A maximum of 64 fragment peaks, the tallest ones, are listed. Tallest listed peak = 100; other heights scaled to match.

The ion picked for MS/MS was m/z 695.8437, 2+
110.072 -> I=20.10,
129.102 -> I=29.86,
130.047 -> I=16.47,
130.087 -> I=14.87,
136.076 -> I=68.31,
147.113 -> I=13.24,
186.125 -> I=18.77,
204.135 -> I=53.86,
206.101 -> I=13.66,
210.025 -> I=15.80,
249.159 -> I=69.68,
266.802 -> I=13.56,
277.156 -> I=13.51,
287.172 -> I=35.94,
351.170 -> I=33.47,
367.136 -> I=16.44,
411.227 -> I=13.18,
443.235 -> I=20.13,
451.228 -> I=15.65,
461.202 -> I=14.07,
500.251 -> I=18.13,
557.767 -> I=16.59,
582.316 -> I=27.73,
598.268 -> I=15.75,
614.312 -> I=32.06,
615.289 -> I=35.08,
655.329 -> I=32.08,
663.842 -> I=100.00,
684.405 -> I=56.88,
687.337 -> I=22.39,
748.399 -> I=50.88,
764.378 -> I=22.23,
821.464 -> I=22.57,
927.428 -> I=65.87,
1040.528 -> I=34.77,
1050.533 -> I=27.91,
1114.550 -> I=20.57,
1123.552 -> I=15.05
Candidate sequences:
#1 YLDNHGLNIM[+15.9949]GK 99%
Modifications: oxidation on M10; Elemental formula: C60H95N17O19S; Mass error: +1.3 ppm; Source protein: Large ribosomal subunit protein mL44 (MRPL3, P36516); Organism: Saccharomyces cerevisiae; Residues the ladder does not order: G6-N8
Annotated peaks: [(110.07, "imm(H)"), (129.10, "y_1-H2O+"), (130.09, "y_1-NH3+"), (136.08, "imm(Y)"), (147.11, "y_1+"), (186.13, "y_2-H2O+"), (204.14, "y_2+"), (249.16, "a_2+"), (277.16, "b_2+"), (287.17, "y_3-CH4SO+"), (351.17, "y_3+"), (367.14, "int. DNH"), (443.24, "y_8++"), (500.25, "y_9++"), (557.77, "y_10++"), (582.32, "y_11-CH4SO++"), (614.31, "y_11++"), (663.84, "precursor-CH4SO++"), (684.41, "y_7-CH4SO+"), (687.34, "precursor-NH3++"), (748.40, "y_7+"), (821.46, "y_8-CH4SO+"), (927.43, "b_8+"), (1040.53, "b_9+"), (1050.53, "y_10-CH4SO+"), (1114.55, "y_10+"), (1123.55, "b_10-CH4SO+")]

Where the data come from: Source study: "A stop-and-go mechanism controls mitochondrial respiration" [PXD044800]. The origin of the sample is Saccharomyces cerevisiae. Sample details: material: mitochondria. Enzyme used for proteolysis: trypsin. Source instrument: Orbitrap Exploris 480.